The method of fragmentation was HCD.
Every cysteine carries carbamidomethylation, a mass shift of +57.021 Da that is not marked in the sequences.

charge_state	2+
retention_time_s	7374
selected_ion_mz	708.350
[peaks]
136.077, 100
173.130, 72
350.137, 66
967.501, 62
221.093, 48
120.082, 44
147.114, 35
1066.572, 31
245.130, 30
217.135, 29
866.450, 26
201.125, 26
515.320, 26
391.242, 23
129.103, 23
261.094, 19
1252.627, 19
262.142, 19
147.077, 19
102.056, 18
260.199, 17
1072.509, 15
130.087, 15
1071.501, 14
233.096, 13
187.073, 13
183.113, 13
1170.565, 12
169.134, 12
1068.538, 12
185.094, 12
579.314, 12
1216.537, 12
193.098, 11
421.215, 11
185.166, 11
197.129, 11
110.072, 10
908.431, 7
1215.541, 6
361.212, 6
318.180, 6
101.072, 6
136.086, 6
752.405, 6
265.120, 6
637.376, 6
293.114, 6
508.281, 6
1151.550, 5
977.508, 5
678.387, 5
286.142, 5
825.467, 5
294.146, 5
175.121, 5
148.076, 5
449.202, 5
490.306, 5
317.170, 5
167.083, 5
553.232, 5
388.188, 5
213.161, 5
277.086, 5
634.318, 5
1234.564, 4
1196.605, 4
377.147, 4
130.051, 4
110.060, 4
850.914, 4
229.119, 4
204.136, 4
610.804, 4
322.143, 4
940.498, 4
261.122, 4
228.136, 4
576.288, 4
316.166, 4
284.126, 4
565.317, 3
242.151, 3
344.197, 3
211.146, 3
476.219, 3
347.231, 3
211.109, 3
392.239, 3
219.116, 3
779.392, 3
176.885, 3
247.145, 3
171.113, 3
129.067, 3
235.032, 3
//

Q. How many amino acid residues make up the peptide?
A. 12 amino acid residues.

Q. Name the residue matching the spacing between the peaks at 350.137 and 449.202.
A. Spacing 99.065 -> valine (V), residue mass 99.068.

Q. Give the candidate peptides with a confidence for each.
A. YGEVTNDFVMLK
Posterior probability: 0.99

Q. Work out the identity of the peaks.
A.
- E immonium, 102.056
- F immonium, 120.082
- y1-H2O, 129.103
- y1-NH3, 130.087
- Y immonium, 136.077
- y1, 147.114
- internal-VT-CO, 173.130
- internal-VT-H2O, 183.113
- internal-GE, 187.073
- a2, 193.098
- internal-VT, 201.125
- internal-EV-H2O, 211.109
- b2, 221.093
- internal-EV, 229.119
- internal-FV, 247.145
- y2, 260.199
- internal-GEV, 286.142
- a3, 322.143
- b3, 350.137
- internal-NDF, 377.147
- y3, 391.242
- b4, 449.202
- internal-NDFV, 476.219
- y4, 490.306
- y5, 637.376
- y6, 752.405
- y7, 866.450
- y8, 967.501
- y9, 1066.572
- y11, 1252.627